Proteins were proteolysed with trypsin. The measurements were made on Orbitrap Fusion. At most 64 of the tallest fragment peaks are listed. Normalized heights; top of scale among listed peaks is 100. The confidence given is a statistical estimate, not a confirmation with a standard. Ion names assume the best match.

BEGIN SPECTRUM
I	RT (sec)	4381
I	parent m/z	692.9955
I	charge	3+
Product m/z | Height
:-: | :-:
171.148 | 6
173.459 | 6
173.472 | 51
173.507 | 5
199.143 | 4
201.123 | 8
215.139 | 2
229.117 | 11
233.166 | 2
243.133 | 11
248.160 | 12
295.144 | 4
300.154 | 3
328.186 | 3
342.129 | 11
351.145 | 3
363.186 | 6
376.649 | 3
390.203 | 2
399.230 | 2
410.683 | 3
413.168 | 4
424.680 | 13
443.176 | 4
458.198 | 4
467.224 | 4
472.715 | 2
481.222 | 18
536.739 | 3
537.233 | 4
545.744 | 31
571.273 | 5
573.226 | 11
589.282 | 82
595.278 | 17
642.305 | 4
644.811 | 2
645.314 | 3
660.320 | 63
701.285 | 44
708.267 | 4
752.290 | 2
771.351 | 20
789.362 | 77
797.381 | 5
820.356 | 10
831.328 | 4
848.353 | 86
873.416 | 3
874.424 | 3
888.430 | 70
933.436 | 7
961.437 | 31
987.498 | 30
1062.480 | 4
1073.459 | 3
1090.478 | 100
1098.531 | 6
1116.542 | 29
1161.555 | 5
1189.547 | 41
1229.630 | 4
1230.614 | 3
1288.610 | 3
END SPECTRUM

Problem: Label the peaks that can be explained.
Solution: {"248.160": "y2", "363.186": "y3", "589.282": "y5", "295.144": "y5++", "660.320": "y6", "789.362": "y7", "888.430": "y8", "987.498": "y9", "1116.542": "y10", "1229.630": "y11", "458.198": "b4", "573.226": "b5", "701.285": "b6", "351.145": "b6++", "848.353": "b7", "424.680": "b7++", "961.437": "b8", "481.222": "b8++", "1090.478": "b9", "545.744": "b9++", "1189.547": "b10", "595.278": "b10++", "1288.610": "b11", "644.811": "b11++", "571.273": "y5-H2O", "642.305": "y6-H2O", "771.351": "y7-H2O", "1098.531": "y10-H2O", "831.328": "b7-NH3", "1073.459": "b9-NH3", "536.739": "b9-H2O++", "537.233": "b9-NH3++", "820.356": "a7", "933.436": "a8", "1062.480": "a9", "1161.555": "a10", "171.148": "int VV-CO", "199.143": "int VV", "201.123": "int EV-CO", "215.139": "int LE-CO", "229.117": "int EV", "243.133": "int LE", "300.154": "int VEA", "328.186": "int EVV", "342.129": "int PED", "390.203": "int FLE", "413.168": "int APED", "443.176": "int PEDT", "645.314": "b11++ isotope"}

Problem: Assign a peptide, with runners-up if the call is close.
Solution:
  REGDDQFLEVVEAPEDTK | very strong

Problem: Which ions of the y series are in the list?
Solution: y2, y3, y5, y6, y7, y8, y9, y10 and y11.